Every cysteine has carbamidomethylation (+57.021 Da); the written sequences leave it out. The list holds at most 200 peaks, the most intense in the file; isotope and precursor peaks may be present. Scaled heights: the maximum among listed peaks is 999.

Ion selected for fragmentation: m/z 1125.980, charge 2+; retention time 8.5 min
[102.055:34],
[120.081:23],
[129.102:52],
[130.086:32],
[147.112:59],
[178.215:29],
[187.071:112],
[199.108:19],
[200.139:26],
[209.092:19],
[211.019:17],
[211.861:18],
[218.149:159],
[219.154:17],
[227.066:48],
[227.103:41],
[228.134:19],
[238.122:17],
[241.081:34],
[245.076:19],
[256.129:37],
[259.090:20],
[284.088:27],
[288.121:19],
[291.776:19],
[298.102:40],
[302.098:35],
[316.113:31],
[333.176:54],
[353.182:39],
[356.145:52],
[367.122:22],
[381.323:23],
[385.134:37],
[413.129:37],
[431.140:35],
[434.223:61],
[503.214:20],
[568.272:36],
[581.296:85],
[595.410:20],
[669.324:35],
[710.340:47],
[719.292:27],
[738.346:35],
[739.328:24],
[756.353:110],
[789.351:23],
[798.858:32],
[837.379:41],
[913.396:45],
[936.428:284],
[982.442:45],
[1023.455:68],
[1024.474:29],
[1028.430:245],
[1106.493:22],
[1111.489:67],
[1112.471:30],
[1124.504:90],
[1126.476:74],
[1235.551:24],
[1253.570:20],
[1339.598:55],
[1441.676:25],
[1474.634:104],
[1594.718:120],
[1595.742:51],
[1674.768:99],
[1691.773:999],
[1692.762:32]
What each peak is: y1 147.112 | y2 218.149 | y3 333.176 | y4 434.223 | y5 581.296 | y6 710.340 | y8 936.428 | y9 1023.455 | y12 1339.598 | y15 1594.718 | y16 1691.773 | b2 245.076 | b3 302.098 | b4 431.140 | y1-18 129.102 | y1-17 130.086 | y2-18 200.139 | y10-18 1106.493 | y11-17 1235.551 | y15-17(2+) 789.351 | y16-18(2+) 837.379 | b2-18 227.066 | b3-18 284.088 | b4-18 413.129 | a1 102.055 | int. GE 187.071 | int. EP-28 199.108 | int. EP-18 209.092 | int. EP 227.103 | int. EE-18 241.081 | int. PGT 256.129 | int. EE 259.090 | int. GEE-18 298.102 | int. GEE 316.113 | int. PPGT 353.182 | int. EEP 356.145 | int. PEEF 503.214 | int. PPGTSQ 568.272 | imm F 120.081 | y2 13C 219.154
Candidate peptides:
1. EDGEEPPGTSQTSPEEFTDAK 99%
Elemental formula: C93H139N23O42 | Calculated monoisotopic mass: 2249.9448 Da | Explained intensity: 67% | Precursor neutral mass: 2249.945 Da | Order taken from the database: E1-D2, P7-T9, S10-T12, P14-E15

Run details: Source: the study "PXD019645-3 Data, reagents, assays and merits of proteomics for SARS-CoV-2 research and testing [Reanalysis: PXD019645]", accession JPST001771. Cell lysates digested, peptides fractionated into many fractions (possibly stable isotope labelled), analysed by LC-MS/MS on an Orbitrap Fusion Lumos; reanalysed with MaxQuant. Enzyme used for proteolysis: trypsin. Run on Orbitrap Fusion Lumos.